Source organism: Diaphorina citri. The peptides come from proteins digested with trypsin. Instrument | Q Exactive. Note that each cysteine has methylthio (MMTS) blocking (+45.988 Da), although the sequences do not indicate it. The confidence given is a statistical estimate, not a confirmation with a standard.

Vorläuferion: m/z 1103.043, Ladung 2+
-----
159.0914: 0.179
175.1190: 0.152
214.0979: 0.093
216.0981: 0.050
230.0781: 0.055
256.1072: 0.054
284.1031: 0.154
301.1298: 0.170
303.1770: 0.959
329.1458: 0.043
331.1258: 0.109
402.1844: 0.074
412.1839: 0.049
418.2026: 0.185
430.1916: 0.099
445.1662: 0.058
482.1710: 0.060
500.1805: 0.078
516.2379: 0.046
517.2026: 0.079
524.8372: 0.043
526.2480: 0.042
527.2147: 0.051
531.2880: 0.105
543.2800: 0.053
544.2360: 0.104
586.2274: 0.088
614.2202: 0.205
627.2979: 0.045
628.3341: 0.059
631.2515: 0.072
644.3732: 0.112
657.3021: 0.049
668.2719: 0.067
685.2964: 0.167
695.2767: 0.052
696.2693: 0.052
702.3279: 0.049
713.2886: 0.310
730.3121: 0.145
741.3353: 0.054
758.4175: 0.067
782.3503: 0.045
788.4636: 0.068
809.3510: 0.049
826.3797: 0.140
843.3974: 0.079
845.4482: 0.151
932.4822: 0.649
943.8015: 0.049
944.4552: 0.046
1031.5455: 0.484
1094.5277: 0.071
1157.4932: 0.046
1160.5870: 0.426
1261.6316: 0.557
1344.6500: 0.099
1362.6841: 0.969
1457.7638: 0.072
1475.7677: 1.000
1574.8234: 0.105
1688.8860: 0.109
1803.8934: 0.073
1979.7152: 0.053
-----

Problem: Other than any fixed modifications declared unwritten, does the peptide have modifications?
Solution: Modifications to report: none.

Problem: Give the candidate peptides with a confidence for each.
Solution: WNTDNVLTTEVSSNIIDGAR (prob. 99%)

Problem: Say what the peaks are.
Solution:
ion	m/z
imm(W)	159.09
y1	175.12
int NT	216.10
int DN	230.08
b2-NH3	284.10
b2	301.13
y3	303.18
int DNV	329.15
int NTD	331.13
y4	418.20
int TDNV	430.19
int NTDN	445.17
b4-NH3	500.18
b4	517.20
y5	531.29
b5-NH3	614.22
b5	631.25
y6	644.37
b6-NH3	713.29
b6	730.31
y7	758.42
b7-NH3	826.38
b7	843.40
y8	845.45
y9	932.48
b8	944.46
y10	1031.55
parent-NH3++	1094.53
b10-NH3	1157.49
y11	1160.59
y12	1261.63
y13	1362.68
y14-H2O	1457.76
y14	1475.77
y15	1574.82
y16	1688.89
y17	1803.89

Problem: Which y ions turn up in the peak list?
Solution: y1, y3, y4, y5, y6, y7, y8, y9, y10, y11, y12, y13, y14, y15, y16 and y17.

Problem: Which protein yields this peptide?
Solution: Voltage-dependent anion-selective channel-like (LOC103520845, A0A1S4EPN2), residues 75 to 94 (not unique: other genes encoding it, 1).